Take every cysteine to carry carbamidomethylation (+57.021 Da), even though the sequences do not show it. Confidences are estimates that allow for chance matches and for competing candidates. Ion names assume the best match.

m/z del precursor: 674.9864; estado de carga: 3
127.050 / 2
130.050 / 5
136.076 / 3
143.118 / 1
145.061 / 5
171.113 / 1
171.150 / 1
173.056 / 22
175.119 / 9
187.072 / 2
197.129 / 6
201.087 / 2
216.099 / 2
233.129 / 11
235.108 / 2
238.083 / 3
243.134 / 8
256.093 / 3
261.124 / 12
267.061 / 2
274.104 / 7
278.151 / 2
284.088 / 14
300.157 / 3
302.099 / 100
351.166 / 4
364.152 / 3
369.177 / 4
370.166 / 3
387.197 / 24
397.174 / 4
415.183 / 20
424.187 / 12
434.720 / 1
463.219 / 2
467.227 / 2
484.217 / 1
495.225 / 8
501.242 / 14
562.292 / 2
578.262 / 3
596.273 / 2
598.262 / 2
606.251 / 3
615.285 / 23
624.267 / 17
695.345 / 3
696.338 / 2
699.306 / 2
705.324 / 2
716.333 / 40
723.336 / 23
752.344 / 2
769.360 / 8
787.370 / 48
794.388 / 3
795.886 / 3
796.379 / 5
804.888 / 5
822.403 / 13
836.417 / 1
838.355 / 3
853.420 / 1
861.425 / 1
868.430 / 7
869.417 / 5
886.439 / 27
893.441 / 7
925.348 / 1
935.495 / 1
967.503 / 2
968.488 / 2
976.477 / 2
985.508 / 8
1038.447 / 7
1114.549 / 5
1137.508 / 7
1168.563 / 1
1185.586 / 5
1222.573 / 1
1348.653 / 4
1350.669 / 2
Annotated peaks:
175.119: y1
387.197: y3
501.242: y4
615.285: y5
716.333: y6
787.370: y7
886.439: y8
985.508: y9
1114.549: y10
1185.586: y11
1348.653: y12
804.888: y14 2+
861.425: y15 2+
173.056: b2
302.099: b3
415.183: b4
838.355: b7
1038.447: b9
1137.508: b10
484.217: y4-NH3
598.262: y5-NH3
699.306: y6-NH3
769.360: y7-H2O
868.430: y8-H2O
869.417: y8-NH3
434.720: y8-H2O 2+
967.503: y9-H2O
968.488: y9-NH3
1168.563: y11-NH3
795.886: y14-H2O 2+
796.379: y14-NH3 2+
284.088: b3-H2O
397.174: b4-H2O
145.061: a2
274.104: a3
143.118: internal-VA-CO
171.113: internal-VA
187.072: internal-GE
201.087: internal-AE
216.099: internal-TN
233.129: internal-PY-CO
235.108: internal-YA
243.134: internal-EI
261.124: internal-PY
300.157: internal-GEI
364.152: internal-YAE
424.187: internal-PYY
463.219: internal-YAEV
495.225: internal-PYYA
624.267: internal-PYYAE
723.336: internal-PYYAEV
136.076: immonium Y
Possible identities:
1. DGEIPYYAEVVATNNPDR | firm, 99%
Mass error: +2.1 ppm

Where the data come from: Organism: Homo sapiens. The protease used was trypsin. Frag. method: HCD.